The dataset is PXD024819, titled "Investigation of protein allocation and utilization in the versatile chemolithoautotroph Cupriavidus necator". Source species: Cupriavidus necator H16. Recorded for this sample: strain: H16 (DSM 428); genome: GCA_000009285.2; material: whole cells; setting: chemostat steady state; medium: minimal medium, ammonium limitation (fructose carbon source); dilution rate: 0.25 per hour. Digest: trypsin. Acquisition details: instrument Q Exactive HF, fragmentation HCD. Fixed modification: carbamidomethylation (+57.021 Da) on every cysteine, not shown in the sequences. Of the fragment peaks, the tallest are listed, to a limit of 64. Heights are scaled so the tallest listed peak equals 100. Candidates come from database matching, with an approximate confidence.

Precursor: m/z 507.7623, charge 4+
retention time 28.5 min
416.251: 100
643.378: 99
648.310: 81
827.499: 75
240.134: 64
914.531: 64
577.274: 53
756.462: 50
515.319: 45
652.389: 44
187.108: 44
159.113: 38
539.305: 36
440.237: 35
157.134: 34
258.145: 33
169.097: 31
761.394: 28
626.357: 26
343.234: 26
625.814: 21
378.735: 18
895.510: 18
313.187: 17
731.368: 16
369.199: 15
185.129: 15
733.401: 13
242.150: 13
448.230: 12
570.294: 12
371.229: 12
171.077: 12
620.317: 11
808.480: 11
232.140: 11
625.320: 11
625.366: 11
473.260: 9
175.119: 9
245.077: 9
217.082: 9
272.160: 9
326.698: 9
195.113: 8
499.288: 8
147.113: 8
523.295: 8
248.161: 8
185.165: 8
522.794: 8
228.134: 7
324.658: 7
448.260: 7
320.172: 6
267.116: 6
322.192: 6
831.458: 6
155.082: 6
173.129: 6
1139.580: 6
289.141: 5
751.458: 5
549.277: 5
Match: RYQEALQDESGVIVAHGR [secure]
Chemical formula: C86H138N28O29
Precursor mass error: +0.8 ppm
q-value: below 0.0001
Measured neutral mass: 2027.020 Da
Peak labels: y1 = 175.119, y2 = 232.140, y3 = 369.199, y4 = 440.237, y5 = 539.305, y6 = 652.389, y6 2+ = 326.698, y7 = 751.458, y8 = 808.480, y9 = 895.510, y9 2+ = 448.260, y11 = 1139.580, y11 2+ = 570.294, b2 = 320.172, b3 = 448.230, b4 = 577.274, b4 2+ = 289.141, b5 = 648.310, b5 2+ = 324.658, b6 = 761.394, y12-H2O 2+ = 625.320, y12-NH3 2+ = 625.814, a4 = 549.277, a5 = 620.317, a6 = 733.401, int(ALQ) = 313.187
Likely interfering peptide: VSAIQVPATK (2+, m/z 507.30): y1 = 147.113, b2 = 187.108, y2 = 248.161, b3 = 258.145, b4 = 371.229, y4 = 416.251, b5 = 499.288, y5 = 515.319, y6 = 643.378, y7 = 756.462, y8 = 827.499, y9 = 914.531